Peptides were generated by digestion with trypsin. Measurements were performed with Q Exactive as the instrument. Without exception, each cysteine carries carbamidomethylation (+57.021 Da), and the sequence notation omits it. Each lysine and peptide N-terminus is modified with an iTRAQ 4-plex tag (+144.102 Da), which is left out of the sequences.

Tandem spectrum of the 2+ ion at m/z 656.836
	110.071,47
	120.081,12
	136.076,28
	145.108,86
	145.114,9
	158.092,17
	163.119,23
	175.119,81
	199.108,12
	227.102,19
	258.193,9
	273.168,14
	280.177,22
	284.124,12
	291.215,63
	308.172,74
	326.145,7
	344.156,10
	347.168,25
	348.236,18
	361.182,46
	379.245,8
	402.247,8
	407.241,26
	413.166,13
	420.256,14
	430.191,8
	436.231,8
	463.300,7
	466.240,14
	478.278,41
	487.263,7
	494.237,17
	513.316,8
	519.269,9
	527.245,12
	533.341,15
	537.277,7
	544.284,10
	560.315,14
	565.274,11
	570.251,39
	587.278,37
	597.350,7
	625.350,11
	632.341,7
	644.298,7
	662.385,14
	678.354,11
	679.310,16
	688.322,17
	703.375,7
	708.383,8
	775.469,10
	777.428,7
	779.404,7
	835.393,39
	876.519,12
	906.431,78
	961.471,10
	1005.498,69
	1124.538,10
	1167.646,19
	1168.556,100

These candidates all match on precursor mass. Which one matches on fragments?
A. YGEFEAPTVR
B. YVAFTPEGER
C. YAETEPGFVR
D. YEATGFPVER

Candidate B. Series b and y, matched ions: 4 for A, 11 for B, 5 for C and 3 for D.

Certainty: almost certain
Peak labels:
120.08 immonium F
136.08 immonium Y
145.11 cleaved tag
158.09 y1-NH3
175.12 y1
199.11 internal TP
227.10 internal PE
280.18 a1
284.12 internal PEG
308.17 b1
344.16 y3-NH3
361.18 y3
379.25 a2
407.24 b2
413.17 internal PEGE
478.28 b3
570.25 y5-NH3
587.28 y5
597.35 a4
625.35 b4
688.32 y6
708.38 b5-H2O
835.39 y7
906.43 y8
1005.50 y9